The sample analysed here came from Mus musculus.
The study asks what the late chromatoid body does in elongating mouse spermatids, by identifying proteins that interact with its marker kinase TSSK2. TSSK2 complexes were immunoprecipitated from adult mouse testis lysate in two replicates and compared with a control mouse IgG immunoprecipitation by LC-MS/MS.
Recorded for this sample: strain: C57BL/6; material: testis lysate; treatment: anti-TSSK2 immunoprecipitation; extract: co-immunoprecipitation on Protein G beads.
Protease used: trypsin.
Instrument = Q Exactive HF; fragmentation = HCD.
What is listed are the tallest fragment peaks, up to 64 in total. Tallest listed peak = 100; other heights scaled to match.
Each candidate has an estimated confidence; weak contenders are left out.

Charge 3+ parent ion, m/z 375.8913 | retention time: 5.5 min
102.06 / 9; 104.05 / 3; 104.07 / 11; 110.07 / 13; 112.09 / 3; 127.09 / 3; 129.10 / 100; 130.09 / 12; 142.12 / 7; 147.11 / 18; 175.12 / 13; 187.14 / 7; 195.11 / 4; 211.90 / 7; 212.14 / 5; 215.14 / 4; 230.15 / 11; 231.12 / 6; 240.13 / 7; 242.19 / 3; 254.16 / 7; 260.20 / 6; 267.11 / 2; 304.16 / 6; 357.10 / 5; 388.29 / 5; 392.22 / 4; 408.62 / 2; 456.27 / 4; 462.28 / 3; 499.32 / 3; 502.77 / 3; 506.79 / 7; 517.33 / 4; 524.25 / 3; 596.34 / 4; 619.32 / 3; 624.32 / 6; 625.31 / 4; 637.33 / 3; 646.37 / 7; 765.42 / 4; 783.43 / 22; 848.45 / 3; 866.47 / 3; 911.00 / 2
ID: LTKHEEKLK (secure, 99%)
Molecular formula: C50H88N14O15
Calculated mass: 1124.6554 Da
Bonds covered: 8 of 8
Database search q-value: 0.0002
Protein: Large ribosomal subunit protein uL29 (Rpl35, Q6ZWV7)
Protein positions: 95-103
Stretches of unproven order: none
Peak annotations:
  102.06 E immonium
  110.07 H immonium
  129.10 y1-H2O
  130.09 y1-NH3
  147.11 y1
  187.14 a2
  215.14 b2
  242.19 y2-H2O
  260.20 y2
  388.29 y3
  392.22 y6 2+
  456.27 y7 2+
  462.28 b4-H2O
  499.32 y4-H2O
  506.79 y8 2+
  517.33 y4
  524.25 int KHEE
  646.37 y5
  765.42 y6-H2O
  783.43 y6
  848.45 b7-H2O
  866.47 b7